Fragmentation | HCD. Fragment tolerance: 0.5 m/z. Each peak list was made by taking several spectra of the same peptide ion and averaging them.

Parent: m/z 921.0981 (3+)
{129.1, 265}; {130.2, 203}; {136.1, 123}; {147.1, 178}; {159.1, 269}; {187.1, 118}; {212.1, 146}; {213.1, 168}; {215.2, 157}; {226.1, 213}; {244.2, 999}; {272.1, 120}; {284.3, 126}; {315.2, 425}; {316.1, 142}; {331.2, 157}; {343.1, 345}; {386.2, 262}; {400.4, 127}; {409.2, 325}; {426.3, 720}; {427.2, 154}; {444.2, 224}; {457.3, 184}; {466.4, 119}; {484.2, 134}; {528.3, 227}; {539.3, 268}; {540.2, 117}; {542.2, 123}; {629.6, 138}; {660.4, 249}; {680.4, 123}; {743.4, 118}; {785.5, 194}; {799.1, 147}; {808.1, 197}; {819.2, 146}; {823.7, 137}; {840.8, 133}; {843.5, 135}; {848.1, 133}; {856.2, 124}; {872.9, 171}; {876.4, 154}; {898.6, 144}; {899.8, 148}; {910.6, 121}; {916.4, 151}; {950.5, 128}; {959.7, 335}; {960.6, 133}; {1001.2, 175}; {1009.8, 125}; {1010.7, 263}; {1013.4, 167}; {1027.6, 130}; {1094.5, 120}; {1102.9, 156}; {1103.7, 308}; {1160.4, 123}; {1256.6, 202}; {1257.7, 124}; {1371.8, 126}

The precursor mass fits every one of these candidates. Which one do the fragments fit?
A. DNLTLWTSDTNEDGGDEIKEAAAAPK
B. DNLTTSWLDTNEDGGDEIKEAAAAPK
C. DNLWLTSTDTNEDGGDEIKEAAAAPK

A fits best.

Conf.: 99%
Annotated peaks: y1-H2O (129.1); y1 (147.1); imm(W) (159.1); b2-H2O (212.1); y2 (244.2); y3 (315.2); b3 (343.1); y4 (386.2); b4-H2O (426.3); b4 (444.2); y5 (457.3); y6 (528.3); b5-H2O or y16+++ (539.3); b6 (743.4); y8 (785.5); y16++ (808.1); y9 (898.6); y18++ (916.4); y19-H2O++ (950.5); y19++ (959.7); y20++ (1009.8); y10 (1027.6); y21++ (1102.9); y13 (1256.6); y13 M+1 (1257.7); y14 (1371.8)